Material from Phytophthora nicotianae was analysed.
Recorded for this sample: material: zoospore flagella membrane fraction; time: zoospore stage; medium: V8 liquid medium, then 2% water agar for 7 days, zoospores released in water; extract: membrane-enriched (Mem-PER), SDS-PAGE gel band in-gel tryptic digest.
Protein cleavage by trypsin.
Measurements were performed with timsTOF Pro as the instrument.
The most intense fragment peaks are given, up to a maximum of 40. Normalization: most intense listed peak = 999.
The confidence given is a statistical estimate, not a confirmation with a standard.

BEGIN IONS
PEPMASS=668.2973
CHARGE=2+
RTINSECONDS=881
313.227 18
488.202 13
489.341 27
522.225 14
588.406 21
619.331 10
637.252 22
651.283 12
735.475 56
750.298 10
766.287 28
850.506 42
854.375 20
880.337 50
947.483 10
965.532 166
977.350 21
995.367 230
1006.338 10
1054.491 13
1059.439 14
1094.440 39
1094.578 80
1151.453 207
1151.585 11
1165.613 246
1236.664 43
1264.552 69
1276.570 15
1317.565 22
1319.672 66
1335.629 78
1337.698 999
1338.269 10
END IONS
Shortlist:
* ALGVDNEDDMEK (confidence 99%)
PTMs: none
Formula: C53H86N14O24S
Monoisotopic mass: 1334.5660 Da
Explained intensity: 25%
Backbone bonds with an ion: 8 of 11
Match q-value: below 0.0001
Neutral mass: 1334.580 Da
Peak assignments:
522.225,y4
637.252,y5
766.287,y6
880.337,y7
977.350,y8-H2O
995.367,y8
1094.440,y9
1151.453,y10
1264.552,y11
Probably co-isolated: TAAENDFVTLKK, 2+, precursor 668.86. Ions: y4 489.341, y5 588.406, y6 735.475, y7 850.506